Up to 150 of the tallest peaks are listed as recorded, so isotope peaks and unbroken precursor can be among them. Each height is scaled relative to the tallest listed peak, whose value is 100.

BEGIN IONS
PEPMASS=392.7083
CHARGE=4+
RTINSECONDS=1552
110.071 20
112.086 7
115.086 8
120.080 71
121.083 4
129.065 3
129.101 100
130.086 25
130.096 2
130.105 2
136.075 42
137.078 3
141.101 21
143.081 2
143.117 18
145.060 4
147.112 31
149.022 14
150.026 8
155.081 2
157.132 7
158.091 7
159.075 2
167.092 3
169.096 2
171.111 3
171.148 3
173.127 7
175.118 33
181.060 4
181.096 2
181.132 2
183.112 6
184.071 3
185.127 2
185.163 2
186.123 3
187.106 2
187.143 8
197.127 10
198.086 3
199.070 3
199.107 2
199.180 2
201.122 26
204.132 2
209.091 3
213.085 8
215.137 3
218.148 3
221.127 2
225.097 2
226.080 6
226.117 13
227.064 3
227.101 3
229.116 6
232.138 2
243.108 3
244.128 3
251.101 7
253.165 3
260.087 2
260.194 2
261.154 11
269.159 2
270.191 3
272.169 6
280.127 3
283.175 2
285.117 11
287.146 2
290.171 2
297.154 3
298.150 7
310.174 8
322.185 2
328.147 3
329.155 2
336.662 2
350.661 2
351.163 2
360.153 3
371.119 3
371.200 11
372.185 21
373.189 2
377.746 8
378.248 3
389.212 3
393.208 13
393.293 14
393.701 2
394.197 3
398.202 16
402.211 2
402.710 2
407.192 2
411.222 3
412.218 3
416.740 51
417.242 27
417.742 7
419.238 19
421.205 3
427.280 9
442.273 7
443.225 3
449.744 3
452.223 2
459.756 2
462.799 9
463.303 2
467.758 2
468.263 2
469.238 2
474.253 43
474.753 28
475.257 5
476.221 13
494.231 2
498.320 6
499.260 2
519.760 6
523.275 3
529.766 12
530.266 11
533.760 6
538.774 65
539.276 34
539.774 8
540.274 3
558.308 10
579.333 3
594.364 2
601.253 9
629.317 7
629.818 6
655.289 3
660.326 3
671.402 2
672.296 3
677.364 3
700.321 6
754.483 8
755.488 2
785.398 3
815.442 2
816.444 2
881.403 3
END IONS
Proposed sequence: [Carbamidomethyl]-KPETFKDYLQNK (prob. 70%) / something else (prob. 30%)
Observed mass: 1566.804 Da
Fragment matches: y1 at 147.112 | y2 at 261.154 | y3 at 389.212 | b1 at 186.123 | b2 at 283.175 | b3 at 412.218 | b5 at 660.326 | b8++ at 533.760 | y1-H2O at 129.101 | y1-NH3 at 130.086 | y2-NH3 at 244.128 | y3-H2O at 371.200 | y3-NH3 at 372.185 | y8-NH3++ at 519.760 | b7-H2O++ at 443.225 | precursor+++ at 523.275 | internal PET at 328.147 | internal KDY at 407.192 | immonium F at 120.080 | immonium Y at 136.075 | immonium F isotope at 121.083 | y1-H2O isotope at 130.105 | immonium Y isotope at 137.078 | y3-NH3 isotope at 373.189

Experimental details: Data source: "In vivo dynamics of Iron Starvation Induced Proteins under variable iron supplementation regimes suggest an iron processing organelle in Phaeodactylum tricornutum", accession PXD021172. Organism of origin: Phaeodactylum tricornutum. Recorded for this sample: material: cells. Proteins were proteolysed with trypsin. Instrument for these spectra: Q Exactive Plus.